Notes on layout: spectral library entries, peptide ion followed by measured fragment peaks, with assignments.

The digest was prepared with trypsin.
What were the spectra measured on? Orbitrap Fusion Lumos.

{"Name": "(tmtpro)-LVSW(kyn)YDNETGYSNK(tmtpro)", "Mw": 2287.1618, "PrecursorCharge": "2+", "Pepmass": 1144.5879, "mzs": [226.822, 230.170, 304.228, 305.214, 388.287, 390.302, 418.264, 418.298, 451.319, 476.622, 489.368, 516.362, 517.366, 565.362, 604.399, 621.423, 634.382, 652.328, 652.394, 745.452, 776.452, 794.471, 815.457, 872.478, 911.531, 929.529, 957.536, 973.524, 1061.488, 1072.560, 1102.555, 1135.580, 1155.961, 1186.599, 1187.584, 1199.572, 1216.610, 1287.635, 1314.598, 1315.653, 1331.642, 1416.690, 1455.667, 1473.703, 1494.700, 1495.682, 1591.736, 1608.769, 1636.753, 1667.737, 1684.750, 1723.804, 1753.765, 1771.818, 1837.828, 1870.853, 1977.899, 2041.955, 2058.977, 2113.987, 2114.999, 2127.013, 2131.054, 2341.132], "intensities": [694, 323, 36, 305, 146, 331, 53, 1000, 396, 38, 94, 49, 789, 334, 269, 314, 44, 46, 552, 52, 92, 294, 143, 412, 39, 102, 178, 364, 43, 411, 90, 208, 43, 174, 52, 72, 314, 54, 54, 174, 225, 151, 42, 77, 181, 44, 36, 68, 77, 69, 85, 38, 39, 197, 51, 124, 43, 39, 46, 43, 92, 80, 260, 47], "assignment": ["", "", "", "whole tag", "", "a(1)", "", "b(1)", "y(1)", "", "a(2)", "", "b(2)", "y(2)", "b(3)", "", "y(3)-H2O", "", "y(3)", "", "b(4)-H2O", "b(4)", "y(4)", "y(5)", "", "", "b(5)", "y(6)", "", "b(6)", "y(7)", "p-H2O^2+", "", "b(7)", "", "y(8)-NH3", "y(8)", "", "y(9)-NH3", "b(8)", "y(9)", "b(9)", "", "b(10)", "y(10)", "", "", "", "", "y(11)-NH3", "y(11)", "b(12)", "", "y(12)", "b(13)", "y(13)", "", "", "", "", "", "", "", ""]}
Estimated probability: 90%